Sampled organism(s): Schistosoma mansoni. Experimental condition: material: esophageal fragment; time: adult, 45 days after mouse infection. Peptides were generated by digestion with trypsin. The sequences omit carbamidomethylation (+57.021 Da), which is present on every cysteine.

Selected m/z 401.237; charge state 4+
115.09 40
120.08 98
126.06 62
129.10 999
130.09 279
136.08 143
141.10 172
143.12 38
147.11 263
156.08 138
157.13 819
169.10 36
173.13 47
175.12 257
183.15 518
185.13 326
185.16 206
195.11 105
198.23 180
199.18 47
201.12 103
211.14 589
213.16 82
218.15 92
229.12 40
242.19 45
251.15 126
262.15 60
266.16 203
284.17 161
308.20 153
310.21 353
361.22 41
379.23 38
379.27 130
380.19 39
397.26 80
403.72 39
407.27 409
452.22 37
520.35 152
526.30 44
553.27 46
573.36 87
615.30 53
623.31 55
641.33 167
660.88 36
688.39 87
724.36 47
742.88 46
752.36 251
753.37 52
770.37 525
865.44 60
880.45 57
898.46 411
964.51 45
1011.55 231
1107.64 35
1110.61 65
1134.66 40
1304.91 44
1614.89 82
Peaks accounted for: y1-H2O+ = 129.10, y1-NH3+ = 130.09, y1+ = 147.11, a2+ = 157.13, b2+ = 185.13, y2-H2O+ = 266.16, y2+ = 284.17, int(PPL) = 308.20, int(PLV) = 310.21, b4-H2O+ = 361.22, b4+ = 379.23, int(ELH) = 380.19, y3+ = 397.26, int(PPLV) = 407.27, int(PPLVI) = 520.35, y4+ = 526.30, y5-H2O+ = 623.31, y5+ = 641.33, y11++ = 660.88, y6-H2O+ = 752.36, y6+ = 770.37, y7-H2O+ = 880.45, y7+ = 898.46, y8+ = 1011.55, y9+ = 1110.61
Possible sequences:
- LAPPLVIKEDELHK (prob. 0.99)
Modified residues: none; Calculated mass: 1600.9188 Da; Neutral mass: 1600.919 Da